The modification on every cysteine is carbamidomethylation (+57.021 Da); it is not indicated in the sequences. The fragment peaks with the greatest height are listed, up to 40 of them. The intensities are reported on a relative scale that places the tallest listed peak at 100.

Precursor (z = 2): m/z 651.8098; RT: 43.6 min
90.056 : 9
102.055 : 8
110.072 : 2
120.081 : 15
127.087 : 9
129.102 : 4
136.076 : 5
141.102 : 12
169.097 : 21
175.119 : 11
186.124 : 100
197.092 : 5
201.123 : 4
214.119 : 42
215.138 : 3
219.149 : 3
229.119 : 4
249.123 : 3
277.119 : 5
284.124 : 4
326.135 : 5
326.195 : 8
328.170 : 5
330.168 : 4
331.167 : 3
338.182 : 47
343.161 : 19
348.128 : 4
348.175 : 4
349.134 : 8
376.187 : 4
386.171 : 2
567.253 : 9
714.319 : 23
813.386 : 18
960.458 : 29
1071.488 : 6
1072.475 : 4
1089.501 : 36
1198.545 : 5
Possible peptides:
1. NVEFVFNDYR, probability 99%
PTMs: none
Chemical formula: C60H83N15O18
Calculated mass: 1301.6041 Da
Backbone bonds with an ion: 7 of 9
Protein: TonB family protein (MXAN_0821, Q1DE39)
Position in protein: 889-898
Observed mass: 1301.605 Da
Residues the ladder does not order: N1-V2, N7-D8
Labelled peaks: y1 +R at 175.12 | y2 +Y at 338.18 | y4 +ND at 567.25 | y5 +F at 714.32 | y6 +V at 813.39 | y7 +F at 960.46 | y8 +E at 1089.50 | b2 +NV at 214.12 | b3 +E at 343.16 | y8-18 at 1071.49 | y8-17 at 1072.48 | b2-17 at 197.09 | b3-17 at 326.14 | a2 at 186.12 | internal VE-28 at 201.12 | internal VE at 229.12 | internal EF-28 at 249.12 | internal EF at 277.12 | internal VEF at 376.19 | imm. E at 102.06 | imm. F at 120.08 | imm. Y at 136.08

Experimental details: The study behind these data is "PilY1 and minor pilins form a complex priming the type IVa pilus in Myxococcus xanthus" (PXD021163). Taxon: Myxococcus xanthus DK 1622. Conditions of this sample: strain: DK1622 derivative. The enzyme used for digestion was trypsin. Acquired on Q Exactive.